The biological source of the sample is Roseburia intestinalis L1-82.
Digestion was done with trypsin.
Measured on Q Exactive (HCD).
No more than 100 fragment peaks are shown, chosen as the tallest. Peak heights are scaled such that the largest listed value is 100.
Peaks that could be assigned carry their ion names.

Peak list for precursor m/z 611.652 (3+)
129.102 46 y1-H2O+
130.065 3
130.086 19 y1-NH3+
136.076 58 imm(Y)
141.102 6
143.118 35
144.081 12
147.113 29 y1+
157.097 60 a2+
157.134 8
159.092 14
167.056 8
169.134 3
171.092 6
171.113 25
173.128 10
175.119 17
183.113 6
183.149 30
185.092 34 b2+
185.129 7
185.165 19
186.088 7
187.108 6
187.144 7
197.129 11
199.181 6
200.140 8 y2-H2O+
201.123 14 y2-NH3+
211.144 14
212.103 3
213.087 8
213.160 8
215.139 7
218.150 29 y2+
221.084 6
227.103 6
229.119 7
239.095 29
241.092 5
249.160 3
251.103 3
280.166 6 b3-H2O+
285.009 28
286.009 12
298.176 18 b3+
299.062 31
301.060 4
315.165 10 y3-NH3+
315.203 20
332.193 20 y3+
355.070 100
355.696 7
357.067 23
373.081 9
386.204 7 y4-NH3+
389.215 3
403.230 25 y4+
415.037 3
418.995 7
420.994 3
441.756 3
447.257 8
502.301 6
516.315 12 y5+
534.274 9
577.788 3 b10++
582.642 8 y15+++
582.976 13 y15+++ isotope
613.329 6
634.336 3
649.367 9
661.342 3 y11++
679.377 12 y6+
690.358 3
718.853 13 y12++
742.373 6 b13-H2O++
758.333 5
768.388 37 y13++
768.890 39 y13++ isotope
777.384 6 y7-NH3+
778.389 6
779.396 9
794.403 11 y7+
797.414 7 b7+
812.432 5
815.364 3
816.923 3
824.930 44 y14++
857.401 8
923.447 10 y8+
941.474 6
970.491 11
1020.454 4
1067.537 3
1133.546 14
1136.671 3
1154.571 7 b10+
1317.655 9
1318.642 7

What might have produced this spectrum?
SPLVDREIEDYLANAK
Conf.: high
Close rivals: none close